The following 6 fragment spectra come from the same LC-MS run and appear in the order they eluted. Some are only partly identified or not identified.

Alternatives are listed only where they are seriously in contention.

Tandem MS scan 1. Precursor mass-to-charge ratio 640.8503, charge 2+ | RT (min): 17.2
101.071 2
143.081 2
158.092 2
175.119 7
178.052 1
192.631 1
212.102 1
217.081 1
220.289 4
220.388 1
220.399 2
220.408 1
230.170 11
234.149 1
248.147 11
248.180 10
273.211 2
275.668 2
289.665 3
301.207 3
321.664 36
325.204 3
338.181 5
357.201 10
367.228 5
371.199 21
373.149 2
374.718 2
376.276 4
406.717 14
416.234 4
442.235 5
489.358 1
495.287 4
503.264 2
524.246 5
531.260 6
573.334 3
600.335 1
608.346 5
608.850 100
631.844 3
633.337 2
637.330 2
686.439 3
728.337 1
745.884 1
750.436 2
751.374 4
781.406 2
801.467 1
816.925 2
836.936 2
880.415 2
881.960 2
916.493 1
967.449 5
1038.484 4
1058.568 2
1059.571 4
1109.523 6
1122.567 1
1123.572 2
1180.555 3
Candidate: (+229.16)-ADDM(+15.99)NLK(+229.16)
Est. probability: 55%
Could also be: something else [45%]
What each peak is:
101.071 2 n/a
143.081 2 n/a
158.092 2 n/a
175.119 7 n/a
178.052 1 n/a
192.631 1 n/a
212.102 1 n/a
217.081 1 n/a
220.289 4 n/a
220.388 1 n/a
220.399 2 n/a
220.408 1 n/a
230.170 11 intact tag
234.149 1 n/a
248.147 11 n/a
248.180 10 n/a
273.211 2 a(1)
275.668 2 n/a
289.665 3 n/a
301.207 3 b(1)
321.664 36 n/a
325.204 3 n/a
338.181 5 n/a
357.201 10 n/a
367.228 5 n/a
371.199 21 n/a
373.149 2 n/a
374.718 2 n/a
376.276 4 y(1)
406.717 14 n/a
416.234 4 b(2)
442.235 5 n/a
489.358 1 y(2)
495.287 4 n/a
503.264 2 a(3)
524.246 5 n/a
531.260 6 b(3)
573.334 3 n/a
600.335 1 n/a
608.346 5 n/a
608.850 100 precursor-CH4SO++
631.844 3 precursor-H2O++
633.337 2 n/a
637.330 2 n/a
686.439 3 y(4)-CH4SO
728.337 1 b(5)-CH4SO
745.884 1 n/a
750.436 2 y(4)
751.374 4 n/a
781.406 2 n/a
801.467 1 y(5)-CH4SO
816.925 2 n/a
836.936 2 n/a
880.415 2 n/a
881.960 2 n/a
916.493 1 y(6)-CH4SO
967.449 5 n/a
1038.484 4 n/a
1058.568 2 n/a
1059.571 4 n/a
1109.523 6 n/a
1122.567 1 n/a
1123.572 2 n/a
1180.555 3 n/a

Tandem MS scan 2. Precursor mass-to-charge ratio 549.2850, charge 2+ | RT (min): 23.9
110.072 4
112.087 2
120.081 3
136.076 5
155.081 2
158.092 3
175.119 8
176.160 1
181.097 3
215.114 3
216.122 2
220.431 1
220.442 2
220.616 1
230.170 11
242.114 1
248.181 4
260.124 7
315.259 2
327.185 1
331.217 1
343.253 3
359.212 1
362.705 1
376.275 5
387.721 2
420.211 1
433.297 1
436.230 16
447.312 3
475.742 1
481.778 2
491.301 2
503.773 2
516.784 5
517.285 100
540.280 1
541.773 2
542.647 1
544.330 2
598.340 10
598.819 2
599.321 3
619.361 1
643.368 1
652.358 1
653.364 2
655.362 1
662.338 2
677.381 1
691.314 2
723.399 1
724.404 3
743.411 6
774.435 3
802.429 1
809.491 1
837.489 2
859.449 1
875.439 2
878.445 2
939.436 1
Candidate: (+229.16)-LGM(+15.99)N(+0.98)GFGR
Est. probability: 35%
Could also be: something else [65%]
What each peak is:
110.072 4 n/a
112.087 2 imm(R-NH3)
120.081 3 imm(F)
136.076 5 n/a
155.081 2 n/a
158.092 3 y(1)-NH3
175.119 8 y(1)
176.160 1 n/a
181.097 3 n/a
215.114 3 y(2)-NH3
216.122 2 n/a
220.431 1 n/a
220.442 2 n/a
220.616 1 n/a
230.170 11 intact tag
242.114 1 n/a
248.181 4 n/a
260.124 7 n/a
315.259 2 a(1)
327.185 1 n/a
331.217 1 n/a
343.253 3 b(1)
359.212 1 n/a
362.705 1 n/a
376.275 5 n/a
387.721 2 n/a
420.211 1 n/a
433.297 1 n/a
436.230 16 y(4)
447.312 3 n/a
475.742 1 n/a
481.778 2 n/a
491.301 2 n/a
503.773 2 n/a
516.784 5 n/a
517.285 100 precursor-CH4SO++
540.280 1 precursor-H2O++
541.773 2 n/a
542.647 1 n/a
544.330 2 n/a
598.340 10 b(4)-CH4SO
598.819 2 n/a
599.321 3 n/a
619.361 1 n/a
643.368 1 n/a
652.358 1 n/a
653.364 2 n/a
655.362 1 b(5)-CH4SO
662.338 2 b(4)
677.381 1 n/a
691.314 2 y(7)-CH4SO
723.399 1 n/a
724.404 3 n/a
743.411 6 n/a
774.435 3 n/a
802.429 1 b(6)-CH4SO
809.491 1 n/a
837.489 2 n/a
859.449 1 b(7)-CH4SO
875.439 2 n/a
878.445 2 n/a
939.436 1 n/a

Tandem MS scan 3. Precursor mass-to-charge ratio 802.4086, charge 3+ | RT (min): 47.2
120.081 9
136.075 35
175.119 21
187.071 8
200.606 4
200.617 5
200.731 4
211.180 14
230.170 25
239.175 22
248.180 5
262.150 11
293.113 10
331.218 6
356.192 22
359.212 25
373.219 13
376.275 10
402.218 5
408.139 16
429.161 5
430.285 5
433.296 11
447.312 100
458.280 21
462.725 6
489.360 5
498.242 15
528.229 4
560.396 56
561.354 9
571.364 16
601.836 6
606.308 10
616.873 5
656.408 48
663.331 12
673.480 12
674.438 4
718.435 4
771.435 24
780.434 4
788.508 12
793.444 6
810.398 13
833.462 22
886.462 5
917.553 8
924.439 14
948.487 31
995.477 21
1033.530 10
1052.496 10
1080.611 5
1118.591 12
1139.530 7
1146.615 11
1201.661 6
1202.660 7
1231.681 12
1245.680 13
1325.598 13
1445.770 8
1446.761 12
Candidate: (+229.16)-DEALRDETVQ(+0.98)GVLTWAESR
Est. probability: 25%
Could also be: (+229.16)-DHRGC(+57.02)TAMIADREHTLHR [15%]; something else [60%]
What each peak is, assuming the first:
120.081 9 n/a
136.075 35 n/a
175.119 21 y(1)
187.071 8 n/a
200.606 4 n/a
200.617 5 n/a
200.731 4 n/a
211.180 14 n/a
230.170 25 intact tag
239.175 22 n/a
248.180 5 n/a
262.150 11 y(2)
293.113 10 n/a
331.218 6 n/a
356.192 22 n/a
359.212 25 n/a
373.219 13 n/a
376.275 10 n/a
402.218 5 n/a
408.139 16 n/a
429.161 5 n/a
430.285 5 n/a
433.296 11 n/a
447.312 100 n/a
458.280 21 n/a
462.725 6 n/a
489.360 5 n/a
498.242 15 n/a
528.229 4 n/a
560.396 56 n/a
561.354 9 n/a
571.364 16 n/a
601.836 6 n/a
606.308 10 n/a
616.873 5 n/a
656.408 48 n/a
663.331 12 n/a
673.480 12 n/a
674.438 4 n/a
718.435 4 n/a
771.435 24 n/a
780.434 4 n/a
788.508 12 n/a
793.444 6 n/a
810.398 13 n/a
833.462 22 n/a
886.462 5 n/a
917.553 8 n/a
924.439 14 n/a
948.487 31 n/a
995.477 21 n/a
1033.530 10 n/a
1052.496 10 n/a
1080.611 5 n/a
1118.591 12 n/a
1139.530 7 n/a
1146.615 11 n/a
1201.661 6 n/a
1202.660 7 n/a
1231.681 12 n/a
1245.680 13 n/a
1325.598 13 n/a
1445.770 8 n/a
1446.761 12 n/a

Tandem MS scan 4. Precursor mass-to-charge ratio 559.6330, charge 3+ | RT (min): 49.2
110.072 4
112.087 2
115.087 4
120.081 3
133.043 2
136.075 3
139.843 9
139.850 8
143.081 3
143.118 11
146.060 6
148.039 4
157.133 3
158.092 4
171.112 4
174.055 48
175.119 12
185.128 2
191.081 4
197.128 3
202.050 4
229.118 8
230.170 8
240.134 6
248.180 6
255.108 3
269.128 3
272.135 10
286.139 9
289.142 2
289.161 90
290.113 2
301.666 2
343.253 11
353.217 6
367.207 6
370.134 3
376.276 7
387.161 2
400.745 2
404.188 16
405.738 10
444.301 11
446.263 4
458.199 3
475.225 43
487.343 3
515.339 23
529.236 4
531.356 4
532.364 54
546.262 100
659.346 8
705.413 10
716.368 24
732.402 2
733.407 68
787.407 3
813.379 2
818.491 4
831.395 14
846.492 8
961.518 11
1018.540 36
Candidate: (+229.16)-LTAW(+31.99)LDGLAADNR
Est. probability: 90%
Could also be: none in contention
Explained intensity: 72%
Order not fixed by the main ion series: none
What each peak is:
110.072 4 n/a
112.087 2 imm(R-NH3)
115.087 4 AA-CO internal
120.081 3 n/a
133.043 2 n/a
136.075 3 n/a
139.843 9 n/a
139.850 8 n/a
143.081 3 AA internal
143.118 11 GL-CO internal
146.060 6 n/a
148.039 4 n/a
157.133 3 LA-CO internal
158.092 4 y(1)-NH3
171.112 4 GL internal
174.055 48 n/a
175.119 12 y(1)
185.128 2 LA internal
191.081 4 n/a
197.128 3 n/a
202.050 4 n/a
229.118 8 LD internal
230.170 8 intact tag
240.134 6 n/a
248.180 6 n/a
255.108 3 n/a
269.128 3 n/a
272.135 10 y(2)-NH3
286.139 9 LDG internal
289.142 2 n/a
289.161 90 y(2)
290.113 2 AW(+31.99) internal
301.666 2 n/a
343.253 11 b(1)
353.217 6 n/a
367.207 6 n/a
370.134 3 n/a
376.276 7 n/a
387.161 2 y(3)-NH3
400.745 2 n/a
404.188 16 y(3)
405.738 10 n/a
444.301 11 b(2)
446.263 4 n/a
458.199 3 y(4)-NH3
475.225 43 y(4)
487.343 3 a(3)
515.339 23 b(3)
529.236 4 y(5)-NH3
531.356 4 n/a
532.364 54 n/a
546.262 100 y(5)
659.346 8 y(6)
705.413 10 a(4)
716.368 24 y(7)
732.402 2 n/a
733.407 68 b(4)
787.407 3 n/a
813.379 2 y(8)-H2O
818.491 4 a(5)
831.395 14 y(8)
846.492 8 b(5)
961.518 11 b(6)
1018.540 36 b(7)

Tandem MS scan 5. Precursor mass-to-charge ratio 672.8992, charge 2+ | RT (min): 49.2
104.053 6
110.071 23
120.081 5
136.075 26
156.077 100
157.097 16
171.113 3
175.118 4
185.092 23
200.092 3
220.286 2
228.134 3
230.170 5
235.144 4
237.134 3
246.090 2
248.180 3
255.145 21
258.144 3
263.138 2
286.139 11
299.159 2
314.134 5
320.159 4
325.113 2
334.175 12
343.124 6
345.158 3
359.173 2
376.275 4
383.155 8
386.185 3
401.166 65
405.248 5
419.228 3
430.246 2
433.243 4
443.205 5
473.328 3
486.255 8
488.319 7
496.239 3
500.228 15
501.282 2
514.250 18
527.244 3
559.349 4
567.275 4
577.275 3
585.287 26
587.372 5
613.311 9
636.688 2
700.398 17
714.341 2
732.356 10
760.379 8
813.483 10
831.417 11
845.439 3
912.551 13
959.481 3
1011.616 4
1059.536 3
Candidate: LGYVVLPDSILR
Est. probability: 99%
Could also be: none in contention
Explained intensity: 18%
Order not fixed by the main ion series: L1-G2, P7-D8, S9-L11
What each peak is:
104.053 6 n/a
110.071 23 n/a
120.081 5 n/a
136.075 26 imm(Y)
156.077 100 n/a
157.097 16 n/a
171.113 3 b(2)
175.118 4 y(1)
185.092 23 n/a
200.092 3 n/a
220.286 2 n/a
228.134 3 n/a
230.170 5 n/a
235.144 4 n/a
237.134 3 n/a
246.090 2 n/a
248.180 3 n/a
255.145 21 n/a
258.144 3 n/a
263.138 2 n/a
286.139 11 n/a
299.159 2 n/a
314.134 5 n/a
320.159 4 n/a
325.113 2 n/a
334.175 12 b(3)
343.124 6 n/a
345.158 3 n/a
359.173 2 n/a
376.275 4 n/a
383.155 8 n/a
386.185 3 n/a
401.166 65 n/a
405.248 5 a(4)
419.228 3 n/a
430.246 2 n/a
433.243 4 b(4)
443.205 5 n/a
473.328 3 n/a
486.255 8 n/a
488.319 7 y(4)
496.239 3 n/a
500.228 15 n/a
501.282 2 n/a
514.250 18 n/a
527.244 3 n/a
559.349 4 n/a
567.275 4 n/a
577.275 3 n/a
585.287 26 n/a
587.372 5 n/a
613.311 9 n/a
636.688 2 n/a
700.398 17 y(6)
714.341 2 n/a
732.356 10 n/a
760.379 8 n/a
813.483 10 y(7)
831.417 11 n/a
845.439 3 n/a
912.551 13 y(8)
959.481 3 n/a
1011.616 4 y(9)
1059.536 3 n/a

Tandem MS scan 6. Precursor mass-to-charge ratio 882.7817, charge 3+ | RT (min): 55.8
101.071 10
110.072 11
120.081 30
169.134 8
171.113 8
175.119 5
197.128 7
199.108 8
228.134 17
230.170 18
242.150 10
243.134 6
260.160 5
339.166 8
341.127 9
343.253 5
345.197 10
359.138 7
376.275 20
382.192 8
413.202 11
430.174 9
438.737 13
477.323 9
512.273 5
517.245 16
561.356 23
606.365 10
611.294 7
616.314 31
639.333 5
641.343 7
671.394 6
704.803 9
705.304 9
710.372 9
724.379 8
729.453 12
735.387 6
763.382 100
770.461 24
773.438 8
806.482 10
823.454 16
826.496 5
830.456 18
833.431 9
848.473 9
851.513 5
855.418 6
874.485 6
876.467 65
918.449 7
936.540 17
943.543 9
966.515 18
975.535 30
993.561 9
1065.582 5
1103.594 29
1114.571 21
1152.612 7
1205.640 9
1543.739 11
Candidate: (+229.16)-GDDVFIVQPTC(+57.02)APVNYHLMQL
Est. probability: 98%
Could also be: none in contention
Explained intensity: 60%
Order not fixed by the main ion series: G1-D3, P9-A12, P13-V14, N15-Y16, H17-M19, Q20-L21
What each peak is:
101.071 10 imm(Q)
110.072 11 imm(H)
120.081 30 imm(F)
169.134 8 PV-CO internal
171.113 8 PT-CO internal
175.119 5 n/a
197.128 7 PV internal
199.108 8 PT internal
228.134 17 VQ internal
230.170 18 intact tag
242.150 10 y(2)-H2O
243.134 6 y(2)-NH3
260.160 5 y(2)
339.166 8 n/a
341.127 9 PTC(+57.02)-H2O internal
343.253 5 n/a
345.197 10 n/a
359.138 7 PTC(+57.02) internal
376.275 20 n/a
382.192 8 HLM internal
413.202 11 n/a
430.174 9 PTC(+57.02)A internal
438.737 13 n/a
477.323 9 n/a
512.273 5 n/a
517.245 16 b(3)
561.356 23 n/a
606.365 10 n/a
611.294 7 PVNYH internal
616.314 31 b(4)
639.333 5 n/a
641.343 7 y(5)
671.394 6 n/a
704.803 9 n/a
705.304 9 n/a
710.372 9 n/a
724.379 8 PVNYHL internal
729.453 12 n/a
735.387 6 a(5)
763.382 100 b(5)
770.461 24 n/a
773.438 8 n/a
806.482 10 n/a
823.454 16 n/a
826.496 5 n/a
830.456 18 n/a
833.431 9 n/a
848.473 9 a(6)
851.513 5 n/a
855.418 6 n/a
874.485 6 n/a
876.467 65 b(6)
918.449 7 y(7)
936.540 17 n/a
943.543 9 n/a
966.515 18 n/a
975.535 30 b(7)
993.561 9 n/a
1065.582 5 n/a
1103.594 29 b(8)
1114.571 21 y(9)
1152.612 7 n/a
1205.640 9 n/a
1543.739 11 y(13)

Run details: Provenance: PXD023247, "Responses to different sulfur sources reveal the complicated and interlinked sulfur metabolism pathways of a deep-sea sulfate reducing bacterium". Sample from Oceanidesulfovibrio marinus. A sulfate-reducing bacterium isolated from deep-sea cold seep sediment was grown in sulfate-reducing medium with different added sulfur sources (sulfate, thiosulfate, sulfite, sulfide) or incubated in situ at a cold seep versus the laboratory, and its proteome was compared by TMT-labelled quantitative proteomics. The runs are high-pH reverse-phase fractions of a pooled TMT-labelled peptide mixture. Cells lysed by sonication in 8 M urea; reduced, alkylated, trypsin digested; TMT labelled, pooled; high-pH reverse-phase fractionation; nanoLC-MS/MS on Q Exactive Plus, NSI positive mode, data-dependent acquisition. Enzymatic digestion was performed using trypsin. The instrument was Q Exactive Plus, and the fragmentation method was HCD.